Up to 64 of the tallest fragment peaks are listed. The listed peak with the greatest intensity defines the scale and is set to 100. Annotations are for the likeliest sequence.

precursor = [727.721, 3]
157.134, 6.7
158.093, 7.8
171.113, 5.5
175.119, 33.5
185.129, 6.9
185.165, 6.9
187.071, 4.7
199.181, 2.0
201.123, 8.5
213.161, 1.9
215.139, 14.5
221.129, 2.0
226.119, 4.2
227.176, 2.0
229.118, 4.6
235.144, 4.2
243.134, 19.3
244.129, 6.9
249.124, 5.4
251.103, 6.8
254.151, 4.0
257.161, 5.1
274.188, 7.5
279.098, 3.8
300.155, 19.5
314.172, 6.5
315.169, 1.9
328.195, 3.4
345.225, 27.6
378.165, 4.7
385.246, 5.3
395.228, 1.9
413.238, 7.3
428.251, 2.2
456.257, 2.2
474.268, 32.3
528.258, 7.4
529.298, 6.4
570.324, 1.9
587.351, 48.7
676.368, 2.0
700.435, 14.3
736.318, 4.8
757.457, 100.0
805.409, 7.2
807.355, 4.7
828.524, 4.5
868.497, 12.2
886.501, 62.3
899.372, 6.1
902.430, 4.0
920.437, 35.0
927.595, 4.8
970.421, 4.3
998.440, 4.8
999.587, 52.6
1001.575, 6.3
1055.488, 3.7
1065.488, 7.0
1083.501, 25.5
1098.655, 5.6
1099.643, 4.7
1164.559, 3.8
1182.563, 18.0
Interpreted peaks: 175.119 = y1, 274.188 = y2, 345.225 = y3, 474.268 = y4, 587.351 = y5, 700.435 = y6, 757.457 = y7, 886.501 = y8, 999.587 = y9, 1098.655 = y10, 185.129 = b2, 300.155 = b3, 428.251 = b4, 529.298 = b5, 676.368 = b6, 805.409 = b7, 920.437 = b8, 1083.501 = b9, 1182.563 = b10, 158.093 = y1-NH3, 257.161 = y2-NH3, 328.195 = y3-NH3, 456.257 = y4-H2O, 570.324 = y5-NH3, 868.497 = y8-H2O, 902.430 = b8-H2O, 1065.488 = b9-H2O, 1164.559 = b10-H2O, 157.134 = a2, 171.113 = internal GI, 185.165 = internal VL-CO, 187.071 = internal AD, 199.181 = internal IL-CO, 213.161 = internal VL, 215.139 = internal LE-CO, 221.129 = internal TF-CO, 227.176 = internal IL, 243.134 = internal LE, 244.129 = internal DK, 249.124 = internal TF, 251.103 = internal DY-CO, 279.098 = internal DY, 314.172 = internal LEA, 315.169 = internal ADK, 378.165 = internal TFE, 413.238 = internal LEGI
Best match: LADKTFEDYVLEGILEAVR
Reliability: 99%
Modifications: none
Formula: C99H157N23O32
Theoretical neutral mass: 2180.1365 Da
Intensity explained: 88%
Bond coverage: 17 of 18
Protein match: Polyhydroxyalkanoate synthase (SAMN04488557_1554, A0A1I7NCB3)
Position in protein: 306-324
Observed mass: 2180.141 Da
Cleavage: one end was not made by the enzyme
Residues whose order the peaks leave open: L1-A2

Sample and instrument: Species sampled: Hyphomicrobium sp. MC8b. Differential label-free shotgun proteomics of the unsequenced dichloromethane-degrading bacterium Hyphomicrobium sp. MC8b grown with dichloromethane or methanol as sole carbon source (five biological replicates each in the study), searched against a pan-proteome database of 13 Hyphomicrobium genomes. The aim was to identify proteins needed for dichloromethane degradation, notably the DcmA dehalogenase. Recorded for this sample: strain: MC8b; material: cells; medium: mineral minimal medium; time: exponential phase; genome: PRJEB40967. Protein digestion was performed with trypsin. Spectrometer: Q Exactive HF.